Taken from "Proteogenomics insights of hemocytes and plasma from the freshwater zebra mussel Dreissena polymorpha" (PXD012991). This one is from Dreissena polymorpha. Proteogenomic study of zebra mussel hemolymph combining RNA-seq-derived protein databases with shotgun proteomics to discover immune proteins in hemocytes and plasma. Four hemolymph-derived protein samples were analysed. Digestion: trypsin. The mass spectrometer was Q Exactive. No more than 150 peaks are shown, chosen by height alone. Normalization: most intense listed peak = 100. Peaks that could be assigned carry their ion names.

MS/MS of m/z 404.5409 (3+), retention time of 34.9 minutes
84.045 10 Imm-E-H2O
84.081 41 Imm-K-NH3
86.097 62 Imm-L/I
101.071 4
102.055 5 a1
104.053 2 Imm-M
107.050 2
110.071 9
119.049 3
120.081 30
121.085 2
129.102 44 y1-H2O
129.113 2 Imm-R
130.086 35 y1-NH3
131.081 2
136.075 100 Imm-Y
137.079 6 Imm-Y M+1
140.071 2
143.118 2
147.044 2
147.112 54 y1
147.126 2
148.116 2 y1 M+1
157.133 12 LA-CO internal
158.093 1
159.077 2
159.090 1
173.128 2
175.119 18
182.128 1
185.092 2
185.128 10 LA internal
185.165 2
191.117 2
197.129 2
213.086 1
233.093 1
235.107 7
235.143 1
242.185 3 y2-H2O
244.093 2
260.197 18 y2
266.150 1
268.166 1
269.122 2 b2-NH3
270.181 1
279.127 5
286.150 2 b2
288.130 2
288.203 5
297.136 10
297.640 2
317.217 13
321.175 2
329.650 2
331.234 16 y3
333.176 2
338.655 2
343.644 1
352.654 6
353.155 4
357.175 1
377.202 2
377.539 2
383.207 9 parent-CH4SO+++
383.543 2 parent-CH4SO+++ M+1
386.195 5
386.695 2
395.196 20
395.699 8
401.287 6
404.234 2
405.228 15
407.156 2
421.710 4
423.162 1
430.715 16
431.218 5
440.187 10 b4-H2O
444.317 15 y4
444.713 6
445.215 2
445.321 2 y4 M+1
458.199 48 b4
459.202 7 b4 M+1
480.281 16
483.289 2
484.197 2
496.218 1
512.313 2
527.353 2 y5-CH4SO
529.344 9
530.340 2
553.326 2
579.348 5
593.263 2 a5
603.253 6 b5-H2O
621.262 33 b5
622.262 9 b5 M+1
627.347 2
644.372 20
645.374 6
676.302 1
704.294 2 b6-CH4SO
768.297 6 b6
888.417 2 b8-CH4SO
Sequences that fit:
1. ERGDYM[+15.9949]LAIK (prob. 99%)
Calculated mass: 1210.6016 Da | Explained intensity: 63% | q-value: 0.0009 | From protein: Uncharacterized protein (DPMN_118122, A0A9D4JN80) | Protein's organism: Dreissena polymorpha